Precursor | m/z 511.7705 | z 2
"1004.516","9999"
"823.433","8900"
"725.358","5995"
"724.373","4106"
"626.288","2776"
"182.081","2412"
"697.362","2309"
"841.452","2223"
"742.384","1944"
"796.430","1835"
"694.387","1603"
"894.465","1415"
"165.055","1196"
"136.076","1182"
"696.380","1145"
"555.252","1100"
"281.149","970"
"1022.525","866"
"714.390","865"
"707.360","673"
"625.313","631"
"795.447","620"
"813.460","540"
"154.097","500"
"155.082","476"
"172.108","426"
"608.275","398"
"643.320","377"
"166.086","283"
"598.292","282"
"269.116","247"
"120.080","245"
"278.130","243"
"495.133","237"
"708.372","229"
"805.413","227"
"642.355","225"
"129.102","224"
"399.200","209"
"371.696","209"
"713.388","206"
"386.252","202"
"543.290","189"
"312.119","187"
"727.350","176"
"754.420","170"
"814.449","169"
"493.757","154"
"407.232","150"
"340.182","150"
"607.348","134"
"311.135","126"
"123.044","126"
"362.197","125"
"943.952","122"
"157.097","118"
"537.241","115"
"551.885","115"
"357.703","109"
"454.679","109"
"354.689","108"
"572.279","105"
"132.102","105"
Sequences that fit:
1. QAESRAVVY (0.99)
Mods: none | Elemental formula: C44H71N13O15 | Calculated monoisotopic mass: 1021.5193 Da | Matched intensity: 62% | Cleavages seen: 7 of 8 | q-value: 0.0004 | Protein: Trafficking protein particle complex subunit 10 (TRAPPC10, P48553) | Location: 834-842 | Order taken from the database: S4-R5
Fragment matches: Y immonium (136.076); a2 (172.108); y1 (182.081); b5-NH3++ (278.130); y2 (281.149); b3-H2O (311.135); b3-NH3 (312.119); b7++ (371.696); b5-NH3 (555.252); b5 (572.279); b6-H2O (625.313); b6-NH3 (626.288); b6 (643.320); y6 (694.387); a7 (714.390); b7-H2O (724.373); b7-NH3 (725.358); b7 (742.384); y7-H2O (805.413); a8 (813.460); y7 (823.433); b8 (841.452); y8 (894.465); prec (1022.525)

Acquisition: Sampled organism(s): Homo sapiens. Conditions of this sample: strain: C1R.B*35:01; material: B-lymphoblastoid cells; genotype: transfected with HLA-B*35:01; treatment: uninfected; extract: HLA class I peptides immunopurified with W6/32 antibody; fraction: pool 9. Keep in mind that nobody digested this sample with a protease before measuring it. Data acquired on Q Exactive.